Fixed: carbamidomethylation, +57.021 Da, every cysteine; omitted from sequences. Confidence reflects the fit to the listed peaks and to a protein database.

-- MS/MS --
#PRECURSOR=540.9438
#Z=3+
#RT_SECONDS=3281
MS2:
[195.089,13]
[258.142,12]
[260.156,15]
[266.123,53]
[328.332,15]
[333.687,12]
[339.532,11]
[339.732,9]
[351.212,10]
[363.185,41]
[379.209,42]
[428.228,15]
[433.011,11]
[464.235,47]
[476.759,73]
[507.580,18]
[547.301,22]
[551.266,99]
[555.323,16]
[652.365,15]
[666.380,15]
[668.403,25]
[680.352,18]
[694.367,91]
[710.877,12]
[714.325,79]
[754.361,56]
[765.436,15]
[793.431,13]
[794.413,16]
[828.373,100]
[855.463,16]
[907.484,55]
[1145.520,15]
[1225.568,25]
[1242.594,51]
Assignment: IAGHPAFVNYSTSQ[Deamidated]K
Probability correct: 99%
Molecular formula: C73H109N19O23
Calculated mass: 1619.7944 Da
Intensity explained: 72%
Bond coverage: 9 of 14
Annotation:
195.089: int(GH)
258.142: y2-H2O
266.123: int(AGH)
351.212: a4
363.185: y3
379.209: b4
464.235: y4
547.301: b6
551.266: y5
694.367: b7
714.325: y6
754.361: y14 2+
765.436: a8
793.431: b8
828.373: y7
907.484: b9
1225.568: y11-NH3
1242.594: y11

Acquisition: The sample was sourced from Homo sapiens. Sample details: run type: fraction series; material: cell lysate tryptic digest; method: 2D SCX-RP UHPLC-MS/MS, long gradients; fraction: SCX 100 mM salt step. Peptide fragmentation: HCD.